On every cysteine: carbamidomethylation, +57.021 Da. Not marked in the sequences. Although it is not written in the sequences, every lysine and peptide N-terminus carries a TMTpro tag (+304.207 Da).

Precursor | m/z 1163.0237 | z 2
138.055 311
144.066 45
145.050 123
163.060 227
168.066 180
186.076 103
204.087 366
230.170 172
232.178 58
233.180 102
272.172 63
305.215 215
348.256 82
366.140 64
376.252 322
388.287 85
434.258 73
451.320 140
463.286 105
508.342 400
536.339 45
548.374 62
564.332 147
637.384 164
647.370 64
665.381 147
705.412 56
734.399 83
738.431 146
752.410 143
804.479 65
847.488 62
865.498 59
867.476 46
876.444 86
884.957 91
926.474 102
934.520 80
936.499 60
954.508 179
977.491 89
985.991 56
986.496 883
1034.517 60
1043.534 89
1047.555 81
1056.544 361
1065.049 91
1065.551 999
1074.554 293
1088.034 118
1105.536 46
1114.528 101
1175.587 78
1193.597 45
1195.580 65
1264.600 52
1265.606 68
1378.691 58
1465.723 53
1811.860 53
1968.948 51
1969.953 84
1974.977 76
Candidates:
  ASTTSLS[+79.9663]GS[+79.9663]DSETEGK (65%)
  ASTTSLS[+79.9663]GSDS[+79.9663]ETEGK (35%)
These differ only in where the modification sits.
From protein: Cap-specific mRNA (nucleoside-2'-O-)-methyltransferase 1 (CMTR1, Q8N1G2) | Taxon: Homo sapiens | Neutral mass: 2324.033 Da
Annotated peaks for the first candidate: {"intact tag": 305.215, "a1": 348.256, "b1": 376.252, "y1": 451.320, "b2": 463.286, "y2": 508.342, "a3": 536.339, "b3": 564.332, "y3": 637.384, "b4-H2O": 647.370, "b4": 665.381, "b5-H2O": 734.399, "y4": 738.431, "b5": 752.410, "b6-H2O": 847.488, "b6": 865.498, "y5": 867.476, "b7-H3PO4": 934.520, "y6-H2O": 936.499, "y6": 954.508, "y9-H3PO4": 1195.580}

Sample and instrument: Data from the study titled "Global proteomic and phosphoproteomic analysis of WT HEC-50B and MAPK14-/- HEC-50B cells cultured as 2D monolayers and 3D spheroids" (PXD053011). The sample is from Homo sapiens. Recorded for this sample: strain: HEC-50B; material: cells; time: 12 days culture; extract: phosphopeptides (Fe-NTA enrichment); mixed conditions: wild type and MAPK14 knockout, 2D monolayer and 3D spheroid; fraction: 4. The digesting enzyme was trypsin. The instrument in this experiment was Orbitrap Exploris 480; ions were fragmented by HCD.